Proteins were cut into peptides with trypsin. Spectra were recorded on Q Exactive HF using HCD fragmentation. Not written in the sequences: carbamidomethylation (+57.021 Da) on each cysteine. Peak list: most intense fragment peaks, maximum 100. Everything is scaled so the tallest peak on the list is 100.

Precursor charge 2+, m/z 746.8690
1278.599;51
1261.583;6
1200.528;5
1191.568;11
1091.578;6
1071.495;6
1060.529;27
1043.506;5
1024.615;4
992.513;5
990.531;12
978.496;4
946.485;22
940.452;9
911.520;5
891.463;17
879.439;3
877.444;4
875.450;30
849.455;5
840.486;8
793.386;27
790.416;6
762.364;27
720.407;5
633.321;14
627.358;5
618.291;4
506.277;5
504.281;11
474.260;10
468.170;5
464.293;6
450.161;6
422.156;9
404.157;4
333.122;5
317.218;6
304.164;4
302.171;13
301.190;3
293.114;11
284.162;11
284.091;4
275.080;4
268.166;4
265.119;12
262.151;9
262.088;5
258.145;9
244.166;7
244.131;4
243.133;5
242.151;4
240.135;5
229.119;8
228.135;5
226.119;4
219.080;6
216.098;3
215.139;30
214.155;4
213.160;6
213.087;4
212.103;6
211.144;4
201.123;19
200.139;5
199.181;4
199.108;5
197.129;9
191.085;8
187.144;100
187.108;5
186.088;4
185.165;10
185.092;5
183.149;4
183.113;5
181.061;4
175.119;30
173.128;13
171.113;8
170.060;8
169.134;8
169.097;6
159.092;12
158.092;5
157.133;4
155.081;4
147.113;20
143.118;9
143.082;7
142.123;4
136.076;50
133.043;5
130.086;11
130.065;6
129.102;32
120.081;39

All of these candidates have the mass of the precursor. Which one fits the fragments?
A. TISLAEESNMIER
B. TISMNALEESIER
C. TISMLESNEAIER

Choice B (TISMNALEESIER). Looking at matched b and y ions, we get 6 for A, 13 for B and 8 for C.

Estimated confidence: 0.99
Peak annotations: 158.092: y1-NH3, 175.119: y1, 187.144: a2, 197.129: b2-H2O, 215.139: b2, 284.162: b3-H2O, 302.171: b3, 304.164: y2, 333.122: internal SMN, 404.157: internal SMNA, 504.281: y4, 618.291: b6, 633.321: y5, 762.364: y6, 875.450: y7, 946.485: y8, 1043.506: y9-NH3, 1060.529: y9, 1191.568: y10, 1261.583: y11-NH3, 1278.599: y11